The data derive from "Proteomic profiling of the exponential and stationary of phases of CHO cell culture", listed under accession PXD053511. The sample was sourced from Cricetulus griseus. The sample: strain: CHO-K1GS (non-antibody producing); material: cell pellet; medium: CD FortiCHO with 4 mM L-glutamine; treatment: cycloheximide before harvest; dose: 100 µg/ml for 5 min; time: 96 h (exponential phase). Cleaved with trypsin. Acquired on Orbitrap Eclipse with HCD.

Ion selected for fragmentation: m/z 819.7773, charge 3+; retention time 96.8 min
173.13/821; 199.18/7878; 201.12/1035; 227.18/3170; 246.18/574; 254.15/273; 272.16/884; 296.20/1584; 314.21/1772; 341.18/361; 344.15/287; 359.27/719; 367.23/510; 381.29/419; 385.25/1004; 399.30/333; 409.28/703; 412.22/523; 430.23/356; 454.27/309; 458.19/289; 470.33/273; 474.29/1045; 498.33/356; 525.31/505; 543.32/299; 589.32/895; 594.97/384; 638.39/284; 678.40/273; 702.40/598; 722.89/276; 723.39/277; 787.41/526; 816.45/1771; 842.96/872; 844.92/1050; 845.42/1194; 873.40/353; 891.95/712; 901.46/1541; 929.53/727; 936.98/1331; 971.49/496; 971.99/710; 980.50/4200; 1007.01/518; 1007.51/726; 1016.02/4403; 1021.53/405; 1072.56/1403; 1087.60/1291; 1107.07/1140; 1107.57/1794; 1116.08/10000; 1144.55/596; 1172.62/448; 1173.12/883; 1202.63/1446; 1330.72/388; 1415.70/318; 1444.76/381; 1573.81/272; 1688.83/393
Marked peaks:
173.13: internal-IS-28
199.18: a2
201.12: internal-IS
227.18: b2
246.18: y2
254.15: internal-SLA-18
272.16: internal-SLA
296.20: b3-18
314.21: b3
344.15: internal-IDD
359.27: y3
385.25: internal-ISLA
409.28: b4-18
458.19: internal-NIDD
470.33: a5
474.29: y4
498.33: b5
589.32: y5
638.39: b7-18
702.40: y6
722.89: y13^2+
723.39: y13^2+ 13C
787.41: y14^2+
816.45: y7
844.92: y15^2+
845.42: y15^2+ 13C
901.46: y16^2+
929.53: y8
936.98: y17^2+
971.49: y18-18^2+
971.99: y18-17^2+
980.50: y18^2+
1007.01: y19-18^2+
1007.51: y19-17^2+
1016.02: y19^2+
1072.56: y20^2+
1087.60: y10
1107.07: y21-18^2+
1107.57: y21-17^2+
1116.08: y21^2+
1172.62: y22^2+
1173.12: y22^2+ 13C
1202.63: y11
1330.72: y12
1444.76: y13
1573.81: y14
1688.83: y15
Putative IDs:
1. LISLASALDENKDGTINIDDLVK | very high
Modifications: none
Elemental formula: C106H181N27O39
Calculated monoisotopic mass: 2456.3010 Da
Error: +3.7 ppm
Bond coverage: 20 of 22